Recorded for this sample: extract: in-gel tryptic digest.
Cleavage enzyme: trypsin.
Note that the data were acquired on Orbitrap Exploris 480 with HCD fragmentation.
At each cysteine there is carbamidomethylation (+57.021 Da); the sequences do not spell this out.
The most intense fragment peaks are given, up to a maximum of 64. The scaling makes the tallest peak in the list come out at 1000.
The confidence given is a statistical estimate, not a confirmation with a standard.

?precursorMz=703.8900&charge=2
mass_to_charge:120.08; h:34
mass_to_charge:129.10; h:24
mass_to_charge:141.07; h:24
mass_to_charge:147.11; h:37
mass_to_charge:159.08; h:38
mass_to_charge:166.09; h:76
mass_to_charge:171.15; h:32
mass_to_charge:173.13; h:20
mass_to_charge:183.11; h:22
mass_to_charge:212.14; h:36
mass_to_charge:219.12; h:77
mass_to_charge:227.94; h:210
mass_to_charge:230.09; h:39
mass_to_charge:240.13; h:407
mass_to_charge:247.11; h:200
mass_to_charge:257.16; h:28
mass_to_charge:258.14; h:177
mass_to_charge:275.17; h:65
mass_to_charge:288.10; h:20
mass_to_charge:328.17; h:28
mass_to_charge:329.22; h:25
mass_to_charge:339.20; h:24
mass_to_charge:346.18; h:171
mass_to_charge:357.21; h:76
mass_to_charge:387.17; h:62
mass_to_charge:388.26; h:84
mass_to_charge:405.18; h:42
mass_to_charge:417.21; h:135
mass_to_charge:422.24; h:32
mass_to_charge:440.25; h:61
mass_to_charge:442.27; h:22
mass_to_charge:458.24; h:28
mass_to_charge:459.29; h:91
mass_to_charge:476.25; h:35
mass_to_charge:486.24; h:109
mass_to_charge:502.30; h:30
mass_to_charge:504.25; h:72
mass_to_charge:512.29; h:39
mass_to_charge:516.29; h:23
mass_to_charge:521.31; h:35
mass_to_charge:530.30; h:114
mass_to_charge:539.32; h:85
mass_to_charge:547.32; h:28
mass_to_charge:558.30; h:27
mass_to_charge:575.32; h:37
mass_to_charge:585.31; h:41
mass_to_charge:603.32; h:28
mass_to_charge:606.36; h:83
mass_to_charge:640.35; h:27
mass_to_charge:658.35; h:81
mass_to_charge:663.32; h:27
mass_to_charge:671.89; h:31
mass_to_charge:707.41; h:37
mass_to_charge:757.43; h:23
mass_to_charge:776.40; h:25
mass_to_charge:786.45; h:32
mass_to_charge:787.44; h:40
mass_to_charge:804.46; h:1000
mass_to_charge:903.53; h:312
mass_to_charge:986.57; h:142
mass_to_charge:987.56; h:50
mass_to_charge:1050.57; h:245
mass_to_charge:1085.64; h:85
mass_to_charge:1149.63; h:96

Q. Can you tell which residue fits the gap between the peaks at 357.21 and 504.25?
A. Gap: 147.04 | Match: methionine (M) with oxidation | Residue mass: 147.04

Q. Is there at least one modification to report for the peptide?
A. Yep: oxidation on M5.

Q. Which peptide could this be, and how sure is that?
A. GTVVM(ox)VPTFALQK (prob. 99%)

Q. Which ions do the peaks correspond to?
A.
147.11	y1
275.17	y2
388.26	y3
459.29	y4
606.36	y5
707.41	y6
804.46	y7
903.53	y8
1050.57	y9
1149.63	y10
575.32	y10(2+)
159.08	b2
258.14	b3
357.21	b4
504.25	b5
603.32	b6
129.10	y1-H2O
257.16	y2-H2O
786.45	y7-H2O
787.44	y7-NH3
986.57	y9-CH4SO
1085.64	y10-CH4SO
141.07	b2-H2O
240.13	b3-H2O
339.20	b4-H2O
440.25	b5-CH4SO
486.24	b5-H2O
539.32	b6-CH4SO
585.31	b6-H2O
329.22	a4
476.25	a5
671.89	p-CH4SO(2+)
219.12	int(VM(ox)-CO)
247.11	int(VM(ox))
346.18	int(VVM(ox))
417.21	int(PTFA)
530.30	int(PTFAL)
658.35	int(PTFALQ)
120.08	Imm-F

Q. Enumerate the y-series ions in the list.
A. y1, y2, y3, y4, y5, y6, y7, y8, y9 and y10.

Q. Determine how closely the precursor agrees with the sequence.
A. Theoretical m/z 703.8892; mass error +1.1 ppm.